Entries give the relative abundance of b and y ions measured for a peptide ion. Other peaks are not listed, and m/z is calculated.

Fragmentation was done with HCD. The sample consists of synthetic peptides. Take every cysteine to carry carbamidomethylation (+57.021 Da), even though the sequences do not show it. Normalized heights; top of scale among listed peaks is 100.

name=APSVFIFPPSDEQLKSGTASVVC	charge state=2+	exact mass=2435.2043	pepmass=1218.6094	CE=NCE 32
#MZ,rel_int,label
169.097,7,b2
179.048,12,y1
256.129,17,b3
278.117,15,y2
355.198,22,b4
502.266,50,b5
615.350,47,b6
762.419,22,b7
837.904,25,y16^2
908.451,16,y9
1021.535,11,y10
1149.593,8,y11
1278.636,10,y12
1577.748,19,y15
1674.800,100,y16
$$$$

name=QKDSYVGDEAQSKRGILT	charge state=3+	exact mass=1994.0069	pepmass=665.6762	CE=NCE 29
#MZ,rel_int,label
120.066,16,y1
233.150,18,y2
257.161,3,b2
344.229,1,y6^2
372.188,6,b3
387.745,5,y7^2
403.255,1,y4
447.204,2,b8^2
451.775,8,y8^2
459.220,2,b4
487.293,27,y9^2
511.725,2,b9^2
547.243,2,b10^2
551.814,43,y10^2
559.356,10,y5
609.328,10,y11^2
622.283,2,b5
637.839,100,y12^2
687.373,71,y13^2
721.352,1,b6
768.904,33,y14^2
774.483,26,y7
812.420,39,y15^2
869.934,89,y16^2
881.940,2,b16^2
893.400,1,b8
902.542,16,y8
933.981,6,y17^2
973.579,10,y9
1022.443,1,b9
1093.480,1,b10
1102.621,6,y10
1217.648,3,y11
1274.670,16,y12
1373.738,3,y13
$$$$

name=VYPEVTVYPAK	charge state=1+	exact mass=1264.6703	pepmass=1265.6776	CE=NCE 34
#MZ,rel_int,label
147.113,11,y1
218.150,9,y2
263.139,17,b2
315.203,100,y3
360.192,5,b3
478.266,82,y4
489.234,36,b4
577.334,12,y5
588.303,20,b5
678.382,19,y6
689.350,50,b6
788.419,17,b7
1003.546,27,y9
$$$$

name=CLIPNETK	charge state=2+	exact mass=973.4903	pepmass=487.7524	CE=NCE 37
#MZ,rel_int,label
147.113,11,y1
246.127,100,y4^2
248.160,11,y2
274.122,29,b2
294.653,2,y5^2
377.203,5,y3
387.206,6,b3
491.246,8,y4
588.299,51,y5
701.383,14,y6
$$$$

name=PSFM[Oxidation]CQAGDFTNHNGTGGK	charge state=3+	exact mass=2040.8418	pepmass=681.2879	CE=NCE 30
#MZ,rel_int,label
147.113,95,y1
185.092,100,b2
204.134,39,y2
261.156,39,y3
332.160,41,b3
335.667,27,y7^2
362.203,23,y4
392.688,33,y8^2
419.225,38,y5
443.212,25,y9^2
479.196,54,b4
516.747,78,y10^2
533.268,56,y6
574.260,18,y11^2
602.771,50,y12^2
638.289,65,y13^2
670.327,67,y7
702.319,21,y14^2
782.334,60,y15^2
784.370,57,y8
855.852,43,y16^2
885.417,47,y9
929.386,37,y17^2
972.902,33,y18^2
1010.371,42,b9
1032.486,24,y10
1147.513,25,y11
1204.534,39,y12
1275.571,21,y13
$$$$

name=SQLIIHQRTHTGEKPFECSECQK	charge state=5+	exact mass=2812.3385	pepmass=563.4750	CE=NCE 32
#MZ,rel_int,label
147.113,30,y1
216.098,100,b2
435.202,20,y3
592.739,29,y9^2
651.277,35,y5
656.787,11,y10^2
665.300,11,y16^3
707.986,26,y17^3
749.819,13,y12^2
753.672,82,y18^3
791.367,79,y19^3
811.307,32,y6
829.062,14,y20^3
940.350,25,y7
1184.471,28,y9
$$$$

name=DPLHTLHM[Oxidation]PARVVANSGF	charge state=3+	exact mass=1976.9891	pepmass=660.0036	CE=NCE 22
#MZ,rel_int,label
166.086,100,y1
213.087,3,b2
223.108,58,y2
310.140,23,y3
326.171,2,b3
407.714,10,b7^2
424.183,3,y4
463.230,3,b4
481.232,38,b8^2
495.220,5,y5
509.277,4,y10^2
564.278,2,b5
565.277,3,b10^2
582.795,5,y11^2
643.327,3,b11^2
651.325,19,y12^2
692.861,5,b12^2
693.357,3,y7
742.396,16,b13^2
758.390,4,y14^2
777.914,22,b14^2
814.421,5,b7
826.920,12,y15^2
834.936,50,b15^2
849.458,10,y8
878.452,48,b16^2
883.462,3,y16^2
906.962,93,b17^2
961.456,3,b8
1017.548,13,y10
1164.583,2,y11
$$$$

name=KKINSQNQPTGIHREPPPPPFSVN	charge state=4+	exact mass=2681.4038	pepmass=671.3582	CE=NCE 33
#MZ,rel_int,label
129.102,53,b2^2
133.061,85,y1
232.129,12,y2
257.197,4,b2
370.281,3,b3
407.233,4,b7^2
471.262,18,b8^2
519.788,2,b9^2
563.282,5,y5
577.980,6,b15^3
598.823,2,b11^2
610.331,100,b16^3
642.682,85,b17^3
655.365,3,b12^2
660.335,6,y6
675.033,43,b18^3
707.383,16,b19^3
723.894,3,b13^2
817.768,4,b22^3
866.466,10,b15^2
914.992,12,b16^2
941.516,6,b8
963.519,10,b17^2
1012.045,12,b18^2
$$$$

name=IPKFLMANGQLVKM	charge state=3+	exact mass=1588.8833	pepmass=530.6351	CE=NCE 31
#MZ,rel_int,label
150.058,52,y1
211.144,14,b2
278.153,100,y2
339.239,5,b3
365.720,3,b6^2
377.222,28,y3
395.218,4,y7^2
486.307,86,b4
486.770,4,b9^2
490.306,35,y4
550.800,13,b10^2
599.392,91,b5
607.342,6,b11^2
618.364,13,y5
675.386,36,y6
690.381,14,y12^2
738.907,67,y13^2
789.429,33,y7
801.469,16,b7
860.466,25,y8
972.534,4,b9
991.506,10,y9
1100.592,13,b10
1104.590,8,y10
1213.676,4,b11
1251.659,12,y11
1312.745,5,b12
$$$$

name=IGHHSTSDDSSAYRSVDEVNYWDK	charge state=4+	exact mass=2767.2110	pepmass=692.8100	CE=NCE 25
#MZ,rel_int,label
147.113,14,y1
418.188,32,b8^2
475.702,82,b9^2
519.218,58,b10^2
562.734,13,b11^2
598.252,10,b12^2
648.949,19,b18^3
725.325,50,y5
787.368,37,y12^2
822.886,87,y13^2
866.402,100,y14^2
885.716,19,y23^3
908.398,34,b17^2
909.918,79,y15^2
967.432,33,y16^2
972.920,47,b18^2
1022.454,12,b19^2
1068.461,44,y18^2
1068.463,44,y8
1079.475,13,b20^2
$$$$